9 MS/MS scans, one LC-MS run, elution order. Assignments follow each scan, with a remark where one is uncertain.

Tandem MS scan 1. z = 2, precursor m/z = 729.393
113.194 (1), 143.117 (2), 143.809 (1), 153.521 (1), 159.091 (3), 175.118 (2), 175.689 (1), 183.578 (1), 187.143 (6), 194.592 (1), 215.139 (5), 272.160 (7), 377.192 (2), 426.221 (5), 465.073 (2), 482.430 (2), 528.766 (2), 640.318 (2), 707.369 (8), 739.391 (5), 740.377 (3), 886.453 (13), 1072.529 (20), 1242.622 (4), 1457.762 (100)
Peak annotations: 175.12 y1, 426.22 y3, 640.32 y5, 739.39 y6, 886.45 y7, 1072.53 y8, 1242.62 y10, 215.14 b2, 272.16 b3, 187.14 a2, 159.09 imm(W)
Shortlist:
1. TLGIWFVVDHNR at M+1 [0.99]
Matched intensity: 36%

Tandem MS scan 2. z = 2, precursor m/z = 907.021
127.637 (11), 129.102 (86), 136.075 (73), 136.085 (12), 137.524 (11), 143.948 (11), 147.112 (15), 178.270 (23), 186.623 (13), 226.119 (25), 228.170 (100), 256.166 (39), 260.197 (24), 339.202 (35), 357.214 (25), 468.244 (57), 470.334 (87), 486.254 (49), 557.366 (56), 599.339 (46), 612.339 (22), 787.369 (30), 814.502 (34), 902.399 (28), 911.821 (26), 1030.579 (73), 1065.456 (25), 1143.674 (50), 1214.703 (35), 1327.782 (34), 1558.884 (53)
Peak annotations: 147.11 y1, 260.20 y2, 470.33 y4, 557.37 y5, 814.50 y8, 1030.58 y10, 1143.67 y11, 1214.70 y12, 1327.78 y13, 256.17 b2, 357.21 b3, 486.25 b4, 599.34 b5, 339.20 b3-H2O, 468.24 b4-H2O, 129.10 a1, 228.17 a2
Shortlist:
1. (+57.02)-VVTELALDTGTVSPLLK [0.75]

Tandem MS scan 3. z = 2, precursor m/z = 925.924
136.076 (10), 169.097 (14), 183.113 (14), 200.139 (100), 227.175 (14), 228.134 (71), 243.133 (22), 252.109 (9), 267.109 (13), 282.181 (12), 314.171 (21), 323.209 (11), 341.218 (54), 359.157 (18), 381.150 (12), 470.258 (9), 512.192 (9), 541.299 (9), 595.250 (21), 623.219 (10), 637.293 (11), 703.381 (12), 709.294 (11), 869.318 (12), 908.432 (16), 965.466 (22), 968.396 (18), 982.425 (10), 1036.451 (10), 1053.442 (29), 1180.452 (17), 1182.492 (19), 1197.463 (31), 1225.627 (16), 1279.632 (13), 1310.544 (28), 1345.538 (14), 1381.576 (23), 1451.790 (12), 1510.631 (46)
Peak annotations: 595.25 y4, 709.29 y5, 968.40 y7, 1197.46 y9, 1310.54 y10, 1381.58 y11, 1510.63 y12, 228.13 b2, 341.22 b3, 470.26 b4, 541.30 b5, 1180.45 y9-NH3, 323.21 b3-H2O, 200.14 a2, 227.18 int(LL), 243.13 int(LE), 252.11 int(NH), 267.11 int(HE), 314.17 int(LEA), 381.15 int(NHE), 512.19 int(MNHE), 136.08 imm(Y)
Shortlist:
1. NLLEALNDQMNHEYF [0.99]
Matched intensity: 68%
Specificity: one end was not made by the enzyme

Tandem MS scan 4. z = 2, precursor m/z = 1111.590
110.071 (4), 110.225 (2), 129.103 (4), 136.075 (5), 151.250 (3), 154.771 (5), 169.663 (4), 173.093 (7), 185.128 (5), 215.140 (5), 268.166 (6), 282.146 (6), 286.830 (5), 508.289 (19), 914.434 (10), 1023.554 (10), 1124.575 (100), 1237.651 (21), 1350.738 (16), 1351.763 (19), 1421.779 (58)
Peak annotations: 508.29 y4, 914.43 y8, 1124.58 y10, 1237.65 y11, 1350.74 y12, 1421.78 y13, 173.09 b2, 185.13 int(IA), 215.14 int(TI), 268.17 int(PIG), 136.08 imm(Y)
Shortlist:
1. TATDPTTIALLPIGYADGYLR [0.90]
Matched intensity: 80%
Specificity: one end was not made by the enzyme

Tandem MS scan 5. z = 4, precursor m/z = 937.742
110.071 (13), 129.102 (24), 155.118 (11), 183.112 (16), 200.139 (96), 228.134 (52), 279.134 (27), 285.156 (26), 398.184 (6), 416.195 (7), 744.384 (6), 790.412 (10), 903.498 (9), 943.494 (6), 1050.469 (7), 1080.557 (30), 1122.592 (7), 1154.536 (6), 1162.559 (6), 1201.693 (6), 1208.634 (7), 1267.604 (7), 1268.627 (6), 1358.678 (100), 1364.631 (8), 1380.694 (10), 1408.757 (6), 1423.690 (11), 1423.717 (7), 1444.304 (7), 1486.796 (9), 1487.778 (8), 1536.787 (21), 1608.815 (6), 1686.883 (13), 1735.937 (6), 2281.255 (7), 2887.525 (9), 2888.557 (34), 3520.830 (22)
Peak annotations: 279.13 y2, 416.20 y3, 1162.56 y9, 1358.68 y11, 1486.80 y12, 1686.88 y14, 2887.53 y25, 3520.83 y31, 228.13 b2, 285.16 b3, 398.18 y3-H2O, 1122.59 b21-H2O^2, 200.14 a2, 110.07 imm(H)
Shortlist:
1. NIGVSNFEPEHLEALLAQVSIKPVINQVEYHPY [0.90]
Matched intensity: 58%
Specificity: one end was not made by the enzyme

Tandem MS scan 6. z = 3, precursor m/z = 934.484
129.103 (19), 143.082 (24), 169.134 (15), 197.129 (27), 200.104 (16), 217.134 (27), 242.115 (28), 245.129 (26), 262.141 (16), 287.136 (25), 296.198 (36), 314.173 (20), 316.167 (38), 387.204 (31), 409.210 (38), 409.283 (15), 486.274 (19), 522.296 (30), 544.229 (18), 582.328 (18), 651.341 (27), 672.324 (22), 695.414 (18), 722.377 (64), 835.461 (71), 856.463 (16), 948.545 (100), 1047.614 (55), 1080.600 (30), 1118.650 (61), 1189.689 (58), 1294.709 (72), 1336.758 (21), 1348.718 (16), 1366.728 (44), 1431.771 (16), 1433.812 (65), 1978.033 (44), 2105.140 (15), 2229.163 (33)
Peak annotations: 856.46 y6, 1294.71 y10, 1431.77 y11, 2229.16 y18, 1348.72 y23-H2O^2, 242.12 b3-H2O
Shortlist:
1. STAVDVLEQLQGEHPIIDYILEYR [0.60]

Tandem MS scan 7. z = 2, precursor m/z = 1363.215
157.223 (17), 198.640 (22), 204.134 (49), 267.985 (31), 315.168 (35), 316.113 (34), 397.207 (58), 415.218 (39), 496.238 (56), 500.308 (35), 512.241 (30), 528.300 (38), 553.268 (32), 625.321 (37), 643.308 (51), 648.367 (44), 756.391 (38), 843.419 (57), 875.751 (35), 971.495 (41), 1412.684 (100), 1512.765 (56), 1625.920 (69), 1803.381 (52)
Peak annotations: 204.13 y2, 496.24 y4, 643.31 y5, 756.39 y6, 843.42 y7, 1412.68 y12, 415.22 b4, 528.30 b5, 315.17 y3-H2O, 397.21 b4-H2O, 500.31 a5
Shortlist:
1. IAETLLTEETLVAEQIQSLFYEGK [0.90]
Matched intensity: 53%
Specificity: one end was not made by the enzyme

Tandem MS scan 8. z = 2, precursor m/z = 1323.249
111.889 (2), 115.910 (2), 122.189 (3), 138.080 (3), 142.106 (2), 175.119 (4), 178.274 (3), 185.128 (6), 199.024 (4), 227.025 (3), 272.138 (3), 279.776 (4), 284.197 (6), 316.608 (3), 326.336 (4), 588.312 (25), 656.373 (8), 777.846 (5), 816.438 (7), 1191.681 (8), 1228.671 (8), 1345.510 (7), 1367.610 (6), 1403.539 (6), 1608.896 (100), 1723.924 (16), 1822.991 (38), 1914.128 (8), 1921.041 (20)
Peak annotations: 175.12 y1, 588.31 y5, 1608.90 y14, 1723.92 y15, 1822.99 y16, 185.13 b2, 284.20 b3
Shortlist:
1. LAVIGNGVVVDPVALLK(+42.01)ELDGLNER [0.40]

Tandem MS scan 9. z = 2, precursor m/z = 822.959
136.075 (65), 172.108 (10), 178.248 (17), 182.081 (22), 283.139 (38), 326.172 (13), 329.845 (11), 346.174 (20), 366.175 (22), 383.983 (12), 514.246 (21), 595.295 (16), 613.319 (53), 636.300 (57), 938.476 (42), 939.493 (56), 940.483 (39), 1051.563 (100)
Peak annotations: 514.25 b5, 613.32 b6, 938.48 b9, 1051.56 b10, 326.17 int(PLD), 136.08 imm(Y)
Shortlist:
1. VPTTDVPLDLYLSVL [0.80]

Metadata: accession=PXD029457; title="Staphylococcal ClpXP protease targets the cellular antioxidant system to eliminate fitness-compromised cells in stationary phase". The sample analysed here came from Staphylococcus aureus. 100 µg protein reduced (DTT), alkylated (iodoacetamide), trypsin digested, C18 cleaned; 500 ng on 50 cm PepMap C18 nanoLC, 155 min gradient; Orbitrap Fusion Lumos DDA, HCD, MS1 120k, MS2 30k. Digested with trypsin. Data were collected on Orbitrap Fusion Lumos.